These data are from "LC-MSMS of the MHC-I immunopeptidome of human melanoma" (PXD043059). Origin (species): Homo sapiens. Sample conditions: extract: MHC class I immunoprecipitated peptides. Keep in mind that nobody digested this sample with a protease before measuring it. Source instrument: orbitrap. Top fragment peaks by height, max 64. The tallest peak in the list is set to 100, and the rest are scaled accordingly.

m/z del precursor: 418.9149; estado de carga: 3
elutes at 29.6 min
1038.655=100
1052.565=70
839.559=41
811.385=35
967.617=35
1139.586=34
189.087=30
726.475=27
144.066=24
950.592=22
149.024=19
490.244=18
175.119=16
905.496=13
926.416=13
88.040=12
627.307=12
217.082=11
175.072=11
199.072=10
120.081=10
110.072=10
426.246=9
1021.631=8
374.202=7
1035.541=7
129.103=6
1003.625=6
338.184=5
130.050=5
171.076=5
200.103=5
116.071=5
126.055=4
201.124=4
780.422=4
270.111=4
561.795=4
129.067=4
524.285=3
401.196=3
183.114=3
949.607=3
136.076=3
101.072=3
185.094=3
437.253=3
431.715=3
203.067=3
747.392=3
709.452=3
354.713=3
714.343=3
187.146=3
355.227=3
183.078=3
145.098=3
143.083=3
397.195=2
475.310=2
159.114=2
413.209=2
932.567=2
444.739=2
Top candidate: DTAQIGPKRIR
Chance of being right: 99%
Lower-ranked matches: none
Molecular formula: C53H95N19O16 | Calculated monoisotopic mass: 1253.7204 Da | Mass error: +2.0 ppm | Intensity explained: 45% | Bond coverage: 5 of 10 | Protein: Zinc finger protein 692 (ZNF692, Q9BU19) | Protein positions: 310-320 | Protein's organism: Homo sapiens | Observed mass: 1253.723 Da
Assigned peaks: y9 = 1038.655 | y7 = 839.559 | y8 = 967.617 | a2 = 189.087 | y6 = 726.475 | y8-NH3 = 950.592 | y1 = 175.119 | a1 = 88.040 | b2 = 217.082 | b2-H2O = 199.072 | y9-NH3 = 1021.631 | int(AQ) = 200.103 | b3-H2O = 270.111 | imm Q = 101.072 | y6-NH3 = 709.452 | y6-NH3(2+) = 355.227